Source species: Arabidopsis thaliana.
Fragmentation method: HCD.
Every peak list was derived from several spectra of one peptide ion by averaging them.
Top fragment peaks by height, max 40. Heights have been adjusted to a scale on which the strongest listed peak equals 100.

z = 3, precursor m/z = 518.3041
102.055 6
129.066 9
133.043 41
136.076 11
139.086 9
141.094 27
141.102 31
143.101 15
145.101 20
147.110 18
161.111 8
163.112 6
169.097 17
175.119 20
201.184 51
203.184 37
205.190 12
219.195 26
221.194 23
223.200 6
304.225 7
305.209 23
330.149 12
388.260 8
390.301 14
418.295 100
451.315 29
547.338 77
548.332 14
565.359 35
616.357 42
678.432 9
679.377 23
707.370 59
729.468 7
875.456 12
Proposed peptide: (+304.21)-LEC(+57.02)PAINK(+304.21)
Reliability: confident
Formula: C54[13C]14H117N17[15N]2O19S
Source protein: Heat shock 70 kDa protein 6, chloroplastic (HSP70-6, Q9STW6)
Protein positions: 177-184
Protein's organism: Arabidopsis thaliana
Residues the ladder does not order: P4-A5
Fragment annotation:
mz,ion
451.315,y1 +K(+304.21)
565.359,y2 +N
418.295,b1 +(+304.21)-L
547.338,b2 +E
707.370,b3 +C(+57.02)
875.456,b5 +PA
548.332,y2-NH3
390.301,a1
679.377,a3
141.102,int. PA-CO
169.097,int. PA
102.055,Imm-E
133.043,Imm-C(cam)
305.209,cleaved tag